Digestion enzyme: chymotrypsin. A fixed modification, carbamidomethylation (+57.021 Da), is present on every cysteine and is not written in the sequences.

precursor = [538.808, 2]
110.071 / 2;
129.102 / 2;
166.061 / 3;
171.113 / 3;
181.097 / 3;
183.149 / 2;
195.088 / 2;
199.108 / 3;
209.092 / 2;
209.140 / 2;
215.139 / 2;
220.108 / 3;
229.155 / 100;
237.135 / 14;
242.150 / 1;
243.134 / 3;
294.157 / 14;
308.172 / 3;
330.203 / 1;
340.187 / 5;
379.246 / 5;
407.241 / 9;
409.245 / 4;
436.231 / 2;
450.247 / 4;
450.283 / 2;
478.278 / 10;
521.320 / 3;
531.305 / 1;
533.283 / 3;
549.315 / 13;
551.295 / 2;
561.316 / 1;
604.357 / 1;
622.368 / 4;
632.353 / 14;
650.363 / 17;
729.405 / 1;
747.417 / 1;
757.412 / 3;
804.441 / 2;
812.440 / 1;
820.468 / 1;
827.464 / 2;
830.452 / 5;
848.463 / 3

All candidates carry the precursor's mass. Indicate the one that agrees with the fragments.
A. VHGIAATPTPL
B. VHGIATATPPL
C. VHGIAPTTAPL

The answer is A, VHGIAATPTPL. Matched b and y fragment ions: 10 for A, 7 for B and 6 for C.

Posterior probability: 99%
Peak assignments: immonium H 110.071, int(GI) 171.113, int(TP-H2O) 181.097, int(HG) 195.088, int(TP) 199.108, a2 209.140, y2 229.155, b2 237.135, int(GIA) 242.150, b3 294.157, int(HGI) 308.172, y3 330.203, a4 379.246, b4 407.241, y4-H2O 409.245, a5 450.283, b5 478.278, a6 521.320, b6-H2O 531.305, b6 549.315, a7 622.368, b7-H2O 632.353, b7 650.363, b8-H2O 729.405, b8 747.417, a9 820.468, b9-H2O 830.452, b9 848.463